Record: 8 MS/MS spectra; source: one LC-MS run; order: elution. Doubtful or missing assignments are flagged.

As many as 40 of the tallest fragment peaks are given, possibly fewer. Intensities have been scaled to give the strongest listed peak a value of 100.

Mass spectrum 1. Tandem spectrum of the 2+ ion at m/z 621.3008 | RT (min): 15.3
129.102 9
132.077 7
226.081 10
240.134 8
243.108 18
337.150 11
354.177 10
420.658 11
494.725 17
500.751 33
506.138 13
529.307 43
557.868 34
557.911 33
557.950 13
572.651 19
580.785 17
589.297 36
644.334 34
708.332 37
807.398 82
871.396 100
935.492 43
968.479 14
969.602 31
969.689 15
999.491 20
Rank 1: NQKYDTLM(ox)GR (0.90)
PTMs: oxidation on M8
Calculated mass: 1240.5870 Da
Matched intensity: 55%
Taxon: Spironucleus salmonicida
Precursor neutral mass: 1240.587 Da
Labelled peaks: {"y7": 871.396, "y7-CH4SO": 807.398, "y8-CH4SO": 935.492, "y5-CH4SO": 529.307, "y6": 708.332, "y6-CH4SO": 644.334, "y8": 999.491, "b2": 243.108, "b2-NH3": 226.081, "b3-NH3": 354.177}

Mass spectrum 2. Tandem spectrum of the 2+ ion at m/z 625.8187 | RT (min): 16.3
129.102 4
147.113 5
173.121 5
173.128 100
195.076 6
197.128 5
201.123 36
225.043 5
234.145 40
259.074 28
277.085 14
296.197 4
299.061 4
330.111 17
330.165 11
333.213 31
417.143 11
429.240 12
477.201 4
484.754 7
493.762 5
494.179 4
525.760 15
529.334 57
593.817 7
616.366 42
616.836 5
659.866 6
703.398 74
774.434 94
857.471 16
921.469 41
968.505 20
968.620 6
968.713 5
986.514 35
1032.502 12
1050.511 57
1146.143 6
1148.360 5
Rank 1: TVEM(ox)ASSPVVSK (0.99)
PTMs: oxidation on M4
Calculated mass: 1249.6224 Da
Matched intensity: 86%
Taxon: Spironucleus salmonicida
Precursor neutral mass: 1249.623 Da
Labelled peaks: {"a2": 173.128, "y8": 774.434, "y7": 703.398, "y10": 1050.511, "y5": 529.334, "y6": 616.366, "y9": 921.469, "y2": 234.145, "b2": 201.123, "y10-CH4SO": 986.514, "y3": 333.213, "int(EM(ox)-H2O)": 259.074, "y9-CH4SO": 857.471, "y10 2+": 525.760, "int(EM(ox))": 277.085, "y10-H2O": 1032.502, "b3": 330.165, "prec-CH4SO 2+": 593.817, "int(PV)": 197.128, "y10-CH4SO 2+": 493.762, "y1": 147.113, "int(PVV)": 296.197, "b4": 477.201, "y1-H2O": 129.102}

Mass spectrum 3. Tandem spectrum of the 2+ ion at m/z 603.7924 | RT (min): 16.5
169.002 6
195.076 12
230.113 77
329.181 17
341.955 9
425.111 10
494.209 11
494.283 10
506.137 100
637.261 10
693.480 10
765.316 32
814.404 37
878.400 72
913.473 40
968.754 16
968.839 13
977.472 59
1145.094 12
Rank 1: TQVLQAM(ox)EDR (0.90)
PTMs: oxidation on M7
Calculated mass: 1205.5710 Da
Matched intensity: 62%
Taxon: Spironucleus salmonicida
Precursor neutral mass: 1205.570 Da
Labelled peaks: {"b2": 230.113, "y7": 878.400, "y8": 977.472, "y8-CH4SO": 913.473, "y7-CH4SO": 814.404, "y6": 765.316, "b3": 329.181, "y5": 637.261}

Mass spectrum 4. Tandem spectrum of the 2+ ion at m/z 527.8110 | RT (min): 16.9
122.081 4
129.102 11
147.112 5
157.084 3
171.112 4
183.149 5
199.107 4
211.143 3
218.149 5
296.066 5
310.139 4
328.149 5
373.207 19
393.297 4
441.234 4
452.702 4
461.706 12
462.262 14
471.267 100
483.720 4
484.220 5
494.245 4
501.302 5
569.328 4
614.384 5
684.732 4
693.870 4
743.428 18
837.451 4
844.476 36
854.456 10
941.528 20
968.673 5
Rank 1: IPTEIKPEK (0.99)
PTMs: none
Calculated mass: 1053.6070 Da
Matched intensity: 78%
Taxon: Spironucleus salmonicida
Precursor neutral mass: 1053.607 Da
Labelled peaks: {"y8 2+": 471.267, "y7": 844.476, "y8": 941.528, "y3": 373.207, "y6": 743.428, "y8-H2O 2+": 462.262, "y1-H2O": 129.102, "y1": 147.112, "a2": 183.149, "y4": 501.302, "y5": 614.384, "int(PTE)": 328.149, "b4": 441.234, "int(PTEIK)": 569.328, "int(PT)": 199.107, "int(PTE-H2O)": 310.139, "int(PT-CO)": 171.112, "b2": 211.143}

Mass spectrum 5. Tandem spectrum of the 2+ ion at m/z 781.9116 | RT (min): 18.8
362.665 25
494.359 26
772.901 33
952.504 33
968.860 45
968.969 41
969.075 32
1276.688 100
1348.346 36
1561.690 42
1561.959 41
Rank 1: QSAPNIYDKTQIGK (0.60); alternatively something else (0.40)
Precursor neutral mass: 1561.809 Da
Labelled peaks: {"y11": 1276.688, "prec-H2O 2+": 772.901, "y8": 952.504}

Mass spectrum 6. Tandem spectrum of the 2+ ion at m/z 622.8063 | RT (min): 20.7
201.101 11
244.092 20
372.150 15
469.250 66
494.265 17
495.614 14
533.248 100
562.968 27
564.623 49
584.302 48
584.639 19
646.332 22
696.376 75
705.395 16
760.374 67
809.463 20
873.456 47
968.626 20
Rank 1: GANELNLPNM(ox)R (0.90)
PTMs: oxidation on M10
Calculated mass: 1243.5979 Da
Matched intensity: 63%
Taxon: Spironucleus salmonicida
Precursor neutral mass: 1243.598 Da
Labelled peaks: {"y4": 533.248, "y6-CH4SO": 696.376, "y6": 760.374, "y4-CH4SO": 469.250, "y7": 873.456, "y5": 646.332, "y7-CH4SO": 809.463, "b4": 372.150}

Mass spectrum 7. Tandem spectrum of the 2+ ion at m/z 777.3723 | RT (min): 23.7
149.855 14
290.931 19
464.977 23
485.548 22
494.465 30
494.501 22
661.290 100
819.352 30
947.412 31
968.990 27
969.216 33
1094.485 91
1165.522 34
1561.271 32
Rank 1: IFQAFQNDTDAQR (0.90)
PTMs: none
Calculated mass: 1552.7270 Da
Matched intensity: 37%
Taxon: Spironucleus salmonicida
Precursor neutral mass: 1552.730 Da
Labelled peaks: {"y9": 1094.485, "y10": 1165.522, "y8": 947.412, "y7": 819.352}

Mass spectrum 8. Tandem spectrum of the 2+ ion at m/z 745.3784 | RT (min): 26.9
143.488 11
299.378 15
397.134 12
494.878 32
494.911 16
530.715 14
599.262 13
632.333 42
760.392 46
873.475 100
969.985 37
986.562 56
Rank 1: EDSTAILQSLQER (0.90)
PTMs: none
Calculated mass: 1488.7420 Da
Matched intensity: 65%
Taxon: Spironucleus salmonicida
Precursor neutral mass: 1488.742 Da
Labelled peaks: {"y7": 873.475, "y8": 986.562, "y6": 760.392, "y5": 632.333, "b6-H2O": 599.262}

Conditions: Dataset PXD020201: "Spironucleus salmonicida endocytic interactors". The sample was sourced from Spironucleus salmonicida. Native anti-HA co-immunoprecipitation from wild-type and HA-CHC transgenic S. salmonicida trophozoites without cross-linking; SDS-PAGE, Instant blue staining, in-gel trypsin digestion; label-free LC-MS/MS on Orbitrap Fusion Lumos; Scaffold spectral-count filtering. Experimental condition: extract: native anti-HA co-immunoprecipitation eluate. Digested with trypsin. Data acquired on Orbitrap Fusion Lumos.